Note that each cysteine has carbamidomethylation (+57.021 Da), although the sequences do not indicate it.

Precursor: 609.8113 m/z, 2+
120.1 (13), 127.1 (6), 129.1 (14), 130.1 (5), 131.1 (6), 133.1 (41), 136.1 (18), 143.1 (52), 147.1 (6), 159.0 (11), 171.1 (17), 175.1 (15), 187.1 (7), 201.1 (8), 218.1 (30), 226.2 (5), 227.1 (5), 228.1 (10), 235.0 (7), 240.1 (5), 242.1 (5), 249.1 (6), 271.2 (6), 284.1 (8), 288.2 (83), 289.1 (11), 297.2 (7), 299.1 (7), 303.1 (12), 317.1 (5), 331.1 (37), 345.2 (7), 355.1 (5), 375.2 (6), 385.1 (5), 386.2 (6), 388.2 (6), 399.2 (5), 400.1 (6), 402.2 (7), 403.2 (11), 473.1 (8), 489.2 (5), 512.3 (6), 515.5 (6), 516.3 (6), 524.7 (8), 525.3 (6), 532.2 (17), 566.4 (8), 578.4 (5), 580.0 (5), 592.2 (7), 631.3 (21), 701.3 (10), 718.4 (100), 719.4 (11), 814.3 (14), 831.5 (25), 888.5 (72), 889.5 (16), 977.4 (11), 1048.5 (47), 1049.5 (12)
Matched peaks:
a2 143.1
b2 171.1
y1 175.1
y2-NH3 271.2
y2 288.2
a3 303.1
b3 331.1
y3-NH3 386.2
b4 388.2
y3 403.2
y9++ 524.7
y4 532.2
y5 631.3
y6-NH3 701.3
y6 718.4
y6 13C 719.4
y7 831.5
y8 888.5
y8 13C 889.5
y9 1048.5
y9 13C 1049.5
Call: AVCGLSVEDIR, confident
Modified residues: only the fixed ones
Theoretical neutral mass: 1217.6074 Da
Backbone bonds with an ion: 9 of 10
Neutral mass: 1217.608 Da
Order not fixed by the main ion series: A1-V2

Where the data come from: The origin of the sample is Plasmodium berghei anka. The sample: strain: ANKA. Fragment m/z values are accurate only to about 0.5.